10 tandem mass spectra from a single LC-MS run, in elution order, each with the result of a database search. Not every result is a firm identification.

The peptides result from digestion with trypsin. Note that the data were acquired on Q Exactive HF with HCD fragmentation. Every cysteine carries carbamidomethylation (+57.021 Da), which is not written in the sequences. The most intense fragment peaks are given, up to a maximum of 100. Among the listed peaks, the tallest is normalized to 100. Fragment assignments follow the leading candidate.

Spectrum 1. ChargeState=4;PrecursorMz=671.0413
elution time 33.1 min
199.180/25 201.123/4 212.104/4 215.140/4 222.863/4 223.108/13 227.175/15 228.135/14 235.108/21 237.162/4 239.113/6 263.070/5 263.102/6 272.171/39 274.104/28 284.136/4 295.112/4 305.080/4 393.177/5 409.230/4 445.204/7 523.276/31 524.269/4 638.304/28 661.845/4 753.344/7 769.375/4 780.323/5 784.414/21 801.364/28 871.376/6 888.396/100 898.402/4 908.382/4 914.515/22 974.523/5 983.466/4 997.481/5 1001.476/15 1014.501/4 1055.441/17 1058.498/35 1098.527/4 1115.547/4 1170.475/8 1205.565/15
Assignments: [(272.171, "y2"), (409.230, "y3"), (523.276, "y4"), (638.304, "y5"), (801.364, "y6"), (888.396, "y7"), (1001.476, "y8"), (1058.498, "y9"), (1205.565, "y10"), (274.104, "b3"), (871.376, "y7-17"), (983.466, "y8-18"), (201.123, "IS internal"), (235.108, "DF-28 internal"), (263.070, "DM(ox) internal"), (263.102, "DF internal"), (295.112, "M(ox)F internal")]
Peptide call: SADFQERESYDM(ox)FGISYDNHPR with an M+1 precursor (good, 90%)
Bonds covered: 10 of 21; Measured neutral mass: 2680.136 Da (M+1 peak)

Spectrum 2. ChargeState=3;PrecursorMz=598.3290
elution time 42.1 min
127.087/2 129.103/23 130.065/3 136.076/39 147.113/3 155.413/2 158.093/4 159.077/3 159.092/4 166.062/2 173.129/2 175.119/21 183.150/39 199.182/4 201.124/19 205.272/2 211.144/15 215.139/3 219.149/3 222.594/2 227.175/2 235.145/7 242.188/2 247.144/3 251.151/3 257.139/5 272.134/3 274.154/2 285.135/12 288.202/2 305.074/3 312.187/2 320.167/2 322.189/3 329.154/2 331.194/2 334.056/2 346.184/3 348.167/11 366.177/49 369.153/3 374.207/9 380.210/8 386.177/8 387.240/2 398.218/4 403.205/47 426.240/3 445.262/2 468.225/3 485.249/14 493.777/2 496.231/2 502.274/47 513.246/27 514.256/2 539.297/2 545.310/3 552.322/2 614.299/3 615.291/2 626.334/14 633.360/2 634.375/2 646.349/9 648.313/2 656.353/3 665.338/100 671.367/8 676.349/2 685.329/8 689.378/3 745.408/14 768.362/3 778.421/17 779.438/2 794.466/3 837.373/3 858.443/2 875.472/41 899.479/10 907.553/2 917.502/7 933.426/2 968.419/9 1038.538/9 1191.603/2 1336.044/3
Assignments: [(175.119, "y1"), (346.184, "y3"), (403.205, "y4"), (502.274, "y5"), (665.338, "y6"), (778.421, "y7"), (875.472, "y8"), (1038.538, "y9"), (366.177, "b3"), (513.246, "b4"), (626.334, "b5"), (158.093, "y1-17"), (272.134, "y2-17"), (329.154, "y3-17"), (386.177, "y4-17"), (485.249, "y5-17"), (648.313, "y6-17"), (858.443, "y8-17"), (348.167, "b3-18"), (899.479, "b7-18"), (201.124, "a2"), (183.150, "PI-28 internal"), (211.144, "PI internal"), (242.188, "LK internal"), (251.151, "IH internal"), (257.139, "HF-28 internal"), (285.135, "HF internal"), (374.207, "YPI internal"), (398.218, "IHF internal"), (552.322, "FLKY internal"), (136.076, "imm Y")]
Peptide call: DIHFLKYPIYVGGNR with an M+1 precursor (firm, 99%)
Bonds covered: 11 of 14; Measured neutral mass: 1791.965 Da (M+1 peak)

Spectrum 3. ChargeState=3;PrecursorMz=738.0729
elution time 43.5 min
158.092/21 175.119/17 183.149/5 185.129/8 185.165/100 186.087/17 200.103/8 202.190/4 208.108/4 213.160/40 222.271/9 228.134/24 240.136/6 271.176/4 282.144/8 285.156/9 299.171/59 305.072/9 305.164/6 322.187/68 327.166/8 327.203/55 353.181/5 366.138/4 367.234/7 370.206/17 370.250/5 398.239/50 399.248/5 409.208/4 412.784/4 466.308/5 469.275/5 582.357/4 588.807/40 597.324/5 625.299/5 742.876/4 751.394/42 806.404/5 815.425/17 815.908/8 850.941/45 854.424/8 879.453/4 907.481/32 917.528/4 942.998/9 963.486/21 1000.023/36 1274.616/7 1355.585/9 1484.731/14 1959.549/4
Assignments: [(175.119, "y1"), (322.187, "y2"), (625.299, "y5"), (963.486, "y9"), (588.807, "y11^2"), (751.394, "y14^2"), (815.425, "y15^2"), (850.941, "y16^2"), (907.481, "y17^2"), (942.998, "y18^2"), (1000.023, "y19^2"), (213.160, "b2"), (327.203, "b3"), (398.239, "b4"), (582.357, "b6"), (158.092, "y1-17"), (305.164, "y2-17"), (1274.616, "y12-17"), (742.876, "y14-17^2"), (185.165, "a2"), (185.129, "AL internal"), (186.087, "NA internal"), (200.103, "AQ internal"), (228.134, "IN internal"), (299.171, "INA internal"), (370.206, "NALA internal")]
Peptide call: VINALAQPIDGRGPIASSEFR with an M+1 precursor (firm, 99%)
Bonds covered: 11 of 20; Measured neutral mass: 2211.197 Da (M+1 peak)

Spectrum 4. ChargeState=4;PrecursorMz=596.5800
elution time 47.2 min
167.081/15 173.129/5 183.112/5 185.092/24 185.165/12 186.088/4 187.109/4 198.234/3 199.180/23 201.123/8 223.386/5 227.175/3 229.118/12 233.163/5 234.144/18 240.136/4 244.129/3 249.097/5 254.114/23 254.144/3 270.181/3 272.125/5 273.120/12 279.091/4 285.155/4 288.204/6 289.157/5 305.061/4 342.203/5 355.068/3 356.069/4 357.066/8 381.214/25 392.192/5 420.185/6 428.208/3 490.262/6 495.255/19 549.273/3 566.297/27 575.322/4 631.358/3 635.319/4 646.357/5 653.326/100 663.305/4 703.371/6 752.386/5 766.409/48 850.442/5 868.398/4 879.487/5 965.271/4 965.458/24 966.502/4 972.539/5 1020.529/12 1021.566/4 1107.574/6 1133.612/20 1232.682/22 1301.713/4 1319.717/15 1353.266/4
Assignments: [(234.144, "y2"), (381.214, "y3"), (495.255, "y4"), (566.297, "y5"), (653.326, "y6"), (766.409, "y7"), (879.487, "y8"), (490.262, "b4"), (289.157, "b5^2"), (1020.529, "b9"), (1133.612, "b10"), (1232.682, "b11"), (1319.717, "b12"), (549.273, "y5-17"), (635.319, "y6-18"), (1301.713, "b12-18"), (187.109, "a2"), (167.081, "SP-18 internal"), (173.129, "SI-28 internal"), (183.112, "SI-18 internal"), (185.092, "SP internal"), (186.088, "AN internal"), (199.180, "II-28 internal"), (201.123, "SI internal"), (227.175, "II internal"), (229.118, "DI internal"), (244.129, "DK internal"), (254.114, "SPS-18 internal"), (272.125, "SPS internal"), (273.120, "SAN internal"), (342.203, "DII internal"), (420.185, "SANF internal")]
Peptide call: VDKFSKSDIIVSPSILSANFSK with an M+1 precursor (firm, 99%)
Bonds covered: 13 of 21; Measured neutral mass: 2382.291 Da (M+1 peak)

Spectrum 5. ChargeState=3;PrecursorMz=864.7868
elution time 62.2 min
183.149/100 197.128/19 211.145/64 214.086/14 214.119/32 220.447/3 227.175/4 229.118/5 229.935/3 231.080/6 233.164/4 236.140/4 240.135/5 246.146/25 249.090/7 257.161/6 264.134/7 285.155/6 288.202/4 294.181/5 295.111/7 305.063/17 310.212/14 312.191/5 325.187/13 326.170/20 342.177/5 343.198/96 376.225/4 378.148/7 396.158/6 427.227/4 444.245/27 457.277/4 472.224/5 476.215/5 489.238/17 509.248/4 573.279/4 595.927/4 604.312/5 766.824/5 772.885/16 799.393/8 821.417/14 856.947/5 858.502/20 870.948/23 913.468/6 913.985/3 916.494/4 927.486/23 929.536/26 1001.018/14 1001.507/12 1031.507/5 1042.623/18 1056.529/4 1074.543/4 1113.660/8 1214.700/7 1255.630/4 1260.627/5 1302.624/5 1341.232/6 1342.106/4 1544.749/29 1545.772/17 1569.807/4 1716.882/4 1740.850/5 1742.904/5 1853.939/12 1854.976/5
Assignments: [(246.146, "y2"), (343.198, "y3"), (444.245, "y4"), (1260.627, "y23^2"), (214.119, "b3"), (285.155, "b4"), (342.177, "b5"), (489.238, "b6"), (916.494, "b10"), (1031.507, "b11"), (1302.624, "b13"), (1544.749, "b15"), (772.885, "b15^2"), (821.417, "b16^2"), (870.948, "b17^2"), (1853.939, "b18"), (927.486, "b18^2"), (1001.018, "b19^2"), (1074.543, "b20^2"), (229.118, "y2-17"), (325.187, "y3-18"), (326.170, "y3-17"), (573.279, "y5-18"), (257.161, "a4"), (183.149, "PL-28 internal"), (197.128, "PV internal"), (211.145, "PL internal"), (231.080, "M(ox)T-18 internal"), (249.090, "M(ox)T internal"), (294.181, "TPL-18 internal"), (295.111, "FM(ox) internal"), (310.212, "PVL internal"), (312.191, "TPL internal"), (378.148, "FM(ox)T-18 internal"), (396.158, "FM(ox)T internal"), (457.277, "PVLF internal"), (604.312, "PVLFM(ox) internal")]
Peptide call: AAAAGFEKGIDRDLEPVLFM(ox)TPLN with an M+1 precursor (good, 90%) / AAAAGFEKGIDRDLEPVLYMTPLN with an M+1 precursor (speculative, 10%)
Another sequence also explains some of the peaks.
Bonds covered: 16 of 23; Measured neutral mass: 2591.339 Da (M+1 peak)

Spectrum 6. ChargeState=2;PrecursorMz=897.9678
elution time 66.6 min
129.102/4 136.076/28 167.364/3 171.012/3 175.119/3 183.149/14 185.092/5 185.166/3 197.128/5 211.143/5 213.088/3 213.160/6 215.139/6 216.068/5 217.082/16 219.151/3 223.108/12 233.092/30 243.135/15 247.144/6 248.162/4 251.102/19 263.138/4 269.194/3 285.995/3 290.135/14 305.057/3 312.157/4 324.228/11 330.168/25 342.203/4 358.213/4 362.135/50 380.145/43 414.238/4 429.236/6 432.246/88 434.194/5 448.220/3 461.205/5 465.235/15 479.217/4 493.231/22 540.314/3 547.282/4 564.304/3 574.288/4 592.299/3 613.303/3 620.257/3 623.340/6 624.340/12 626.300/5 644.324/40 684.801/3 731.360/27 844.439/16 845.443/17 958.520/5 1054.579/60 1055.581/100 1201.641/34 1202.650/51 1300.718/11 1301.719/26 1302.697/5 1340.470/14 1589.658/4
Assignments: [(248.162, "y2"), (432.246, "y4"), (547.282, "y5"), (644.324, "y6"), (731.360, "y7"), (844.439, "y8"), (1054.579, "y10"), (1201.641, "y11"), (1300.718, "y12"), (251.102, "b2"), (380.145, "b3"), (493.231, "b4"), (592.299, "b5"), (129.102, "y1-18"), (414.238, "y4-18"), (233.092, "b2-18"), (362.135, "b3-18"), (574.288, "b5-18"), (223.108, "a2"), (465.235, "a4"), (564.304, "a5"), (183.149, "PI-28 internal"), (185.092, "SP internal"), (185.166, "IV-28 internal"), (211.143, "PI internal"), (213.088, "PD internal"), (213.160, "IV internal"), (215.139, "EI-28 internal"), (217.082, "SE internal"), (219.151, "VF-28 internal"), (243.135, "EI internal"), (247.144, "VF internal"), (312.157, "SEI-18 internal"), (324.228, "PIL internal"), (330.168, "SEI internal"), (342.203, "EIV internal"), (358.213, "FPI internal"), (429.236, "SEIV internal"), (623.340, "PILSPD internal"), (136.076, "imm Y"), (624.340, "PILSPD internal 13C"), (845.443, "y8 13C"), (1055.581, "y10 13C"), (1202.650, "y11 13C"), (1301.719, "y12 13C")]
Peptide call: YSEIVFPILSPDPSTK with an M+2 precursor (firm, 99%)
Bonds covered: 11 of 15; Measured neutral mass: 1793.921 Da (M+2 peak)

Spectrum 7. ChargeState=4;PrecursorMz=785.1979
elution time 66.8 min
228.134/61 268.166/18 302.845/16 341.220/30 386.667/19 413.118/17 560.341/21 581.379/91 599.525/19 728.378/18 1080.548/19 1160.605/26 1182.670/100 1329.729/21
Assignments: [(560.341, "y5"), (1182.670, "y11"), (1329.729, "y12"), (228.134, "b2"), (341.220, "b3"), (268.166, "IGP internal")]
Peptide call: NILVIGPVPGQKYSEIVFPILSPDPSTKK with an M+1 precursor (tentative, 55%) / other (tentative, 45%)
Measured neutral mass: 3136.762 Da (M+1 peak)

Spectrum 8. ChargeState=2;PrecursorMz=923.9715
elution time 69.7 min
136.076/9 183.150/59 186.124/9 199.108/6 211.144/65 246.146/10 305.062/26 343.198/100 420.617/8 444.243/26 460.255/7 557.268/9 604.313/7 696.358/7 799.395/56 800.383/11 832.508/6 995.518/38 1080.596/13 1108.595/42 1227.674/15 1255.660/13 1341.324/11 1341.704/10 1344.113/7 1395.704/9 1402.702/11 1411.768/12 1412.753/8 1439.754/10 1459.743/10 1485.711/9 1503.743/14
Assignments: [(246.146, "y2"), (343.198, "y3"), (444.243, "y4"), (557.268, "b5"), (799.395, "b7"), (995.518, "b9"), (1108.595, "b10"), (1255.660, "b11"), (1402.702, "b12"), (1503.743, "b13"), (1439.754, "b13-64"), (1227.674, "a11"), (183.150, "PL-28 internal"), (199.108, "TP internal"), (211.144, "PL internal"), (604.313, "PVLFM(ox) internal")]
Peptide call: GIDRDLEPVLFM(ox)TPLN with an M+1 precursor (good, 95%)
Bonds covered: 8 of 15; Measured neutral mass: 1845.928 Da (M+1 peak)

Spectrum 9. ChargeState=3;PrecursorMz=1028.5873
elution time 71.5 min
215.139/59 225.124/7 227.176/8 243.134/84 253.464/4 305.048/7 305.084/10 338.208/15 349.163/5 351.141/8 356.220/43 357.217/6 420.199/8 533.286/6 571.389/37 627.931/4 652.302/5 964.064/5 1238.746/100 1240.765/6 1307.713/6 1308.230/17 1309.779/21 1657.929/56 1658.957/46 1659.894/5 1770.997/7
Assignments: [(571.389, "y5"), (1238.746, "y12"), (1309.779, "y13"), (1657.929, "y16"), (1770.997, "y17"), (964.064, "y19^2"), (1307.713, "y26^2"), (243.134, "b2"), (356.220, "b3"), (225.124, "b2-18"), (338.208, "b3-18"), (215.139, "a2"), (227.176, "II internal"), (349.163, "PNH internal"), (420.199, "PNHA internal")]
Peptide call: EIILSTNSGQIGVLPNHAPIATAVDIGLLR with an M+1 precursor (good, 90%)
Bonds covered: 9 of 29; Measured neutral mass: 3082.740 Da (M+1 peak)

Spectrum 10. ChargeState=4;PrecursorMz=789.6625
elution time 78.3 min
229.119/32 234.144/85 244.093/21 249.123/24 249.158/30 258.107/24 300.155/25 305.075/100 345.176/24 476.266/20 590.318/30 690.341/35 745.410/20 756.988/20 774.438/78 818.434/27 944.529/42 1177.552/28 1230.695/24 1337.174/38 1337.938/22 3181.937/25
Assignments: [(234.144, "y2"), (476.266, "y4"), (590.318, "y5"), (774.438, "y7"), (944.529, "y9"), (1230.695, "y12"), (818.434, "y15^2"), (690.341, "b6"), (1177.552, "b11"), (345.176, "y3-18"), (249.158, "a2"), (229.119, "EV internal"), (244.093, "NE internal"), (258.107, "AGE internal"), (300.155, "GEL internal")]
Peptide call: IYGLNEVMAGELVEFEEGTKGIALNLESK with an M+2 precursor (good, 90%)
Bonds covered: 9 of 28; Measured neutral mass: 3154.621 Da (M+2 peak)